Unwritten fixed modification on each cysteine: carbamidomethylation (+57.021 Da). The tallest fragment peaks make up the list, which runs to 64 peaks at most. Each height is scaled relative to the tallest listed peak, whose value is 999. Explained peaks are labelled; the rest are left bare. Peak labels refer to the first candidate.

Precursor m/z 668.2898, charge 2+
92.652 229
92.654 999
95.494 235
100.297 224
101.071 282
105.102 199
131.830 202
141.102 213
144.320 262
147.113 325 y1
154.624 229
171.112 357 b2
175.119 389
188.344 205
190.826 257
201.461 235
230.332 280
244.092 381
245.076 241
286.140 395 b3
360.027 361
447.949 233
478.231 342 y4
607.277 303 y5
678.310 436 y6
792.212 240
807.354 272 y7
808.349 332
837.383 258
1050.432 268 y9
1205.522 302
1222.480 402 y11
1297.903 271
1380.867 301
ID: LGDENEAEMAEK
Chance of being right: 99%
Modifications: none | Chemical formula: C53H86N14O24S | Explained intensity: 30% | From protein: Methylosome subunit pICln (CLNS1A, A0A671UA57) | Taxon: Sparus aurata | Measured neutral mass: 1334.565 Da | Residues the ladder does not order: E4-N5, M9-E11

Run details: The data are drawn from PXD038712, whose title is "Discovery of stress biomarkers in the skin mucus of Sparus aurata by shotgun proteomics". Organism of origin: Sparus aurata. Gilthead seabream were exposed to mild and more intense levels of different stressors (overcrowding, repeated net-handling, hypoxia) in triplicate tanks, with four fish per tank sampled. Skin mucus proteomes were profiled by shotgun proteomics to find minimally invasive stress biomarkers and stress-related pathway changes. Experimental condition: material: skin mucus; treatment: hypoxia. The proteins were cleaved with trypsin. Tandem mass spectra were obtained on Q Exactive.